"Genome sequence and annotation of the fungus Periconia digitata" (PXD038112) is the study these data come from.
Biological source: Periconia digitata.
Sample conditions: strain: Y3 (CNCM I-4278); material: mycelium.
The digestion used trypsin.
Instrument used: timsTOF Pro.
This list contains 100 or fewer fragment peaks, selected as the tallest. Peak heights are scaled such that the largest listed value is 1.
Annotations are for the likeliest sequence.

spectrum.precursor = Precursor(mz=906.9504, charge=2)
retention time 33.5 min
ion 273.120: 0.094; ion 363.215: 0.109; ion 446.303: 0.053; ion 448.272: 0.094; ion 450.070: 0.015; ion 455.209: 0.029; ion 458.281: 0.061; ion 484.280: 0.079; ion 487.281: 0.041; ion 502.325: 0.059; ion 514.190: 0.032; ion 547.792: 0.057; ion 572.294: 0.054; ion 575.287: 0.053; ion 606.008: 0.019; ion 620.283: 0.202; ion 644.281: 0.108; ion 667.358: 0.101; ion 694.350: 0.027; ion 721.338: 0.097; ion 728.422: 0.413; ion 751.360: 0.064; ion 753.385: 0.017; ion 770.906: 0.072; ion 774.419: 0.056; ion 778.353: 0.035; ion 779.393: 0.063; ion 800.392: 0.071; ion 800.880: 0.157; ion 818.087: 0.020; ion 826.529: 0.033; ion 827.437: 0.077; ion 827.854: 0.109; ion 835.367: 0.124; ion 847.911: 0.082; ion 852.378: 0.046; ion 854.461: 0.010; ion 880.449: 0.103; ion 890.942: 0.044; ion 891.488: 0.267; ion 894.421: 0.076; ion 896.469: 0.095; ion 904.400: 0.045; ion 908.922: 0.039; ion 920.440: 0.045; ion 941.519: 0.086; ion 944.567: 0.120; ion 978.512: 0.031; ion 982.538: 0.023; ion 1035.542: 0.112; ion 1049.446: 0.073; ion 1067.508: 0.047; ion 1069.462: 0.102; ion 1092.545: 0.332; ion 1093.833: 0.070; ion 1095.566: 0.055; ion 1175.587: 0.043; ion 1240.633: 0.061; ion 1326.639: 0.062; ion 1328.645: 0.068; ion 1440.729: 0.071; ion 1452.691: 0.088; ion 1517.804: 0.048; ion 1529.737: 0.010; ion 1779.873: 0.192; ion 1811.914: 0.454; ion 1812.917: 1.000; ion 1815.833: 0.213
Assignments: y6 at 728.422 | y10 at 1092.545 | y7 at 891.488 | b5 at 620.283 | b8 at 835.367 | y9 at 1035.542 | b6 at 721.338 | y15-NH3²⁺ at 847.911 | y4 at 502.325 | b9-H2O at 904.400 | y11-H2O at 1175.587 | b7 at 778.353 | y8 at 978.512
First choice: TLFEETGGSYPELITR (confidence 0.90)
Chemical formula: C81H125N19O28; Calculated mass: 1811.8941 Da; Bond coverage: 7 of 15; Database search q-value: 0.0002; Source protein: GTP cyclohydrolase II (PDIGIT_LOCUS6365, A0A9W4UE33); Protein's organism: Periconia digitata; Observed mass: 1811.886 Da; Order not fixed by the main ion series: T1-E5, P11-E12, L13-R16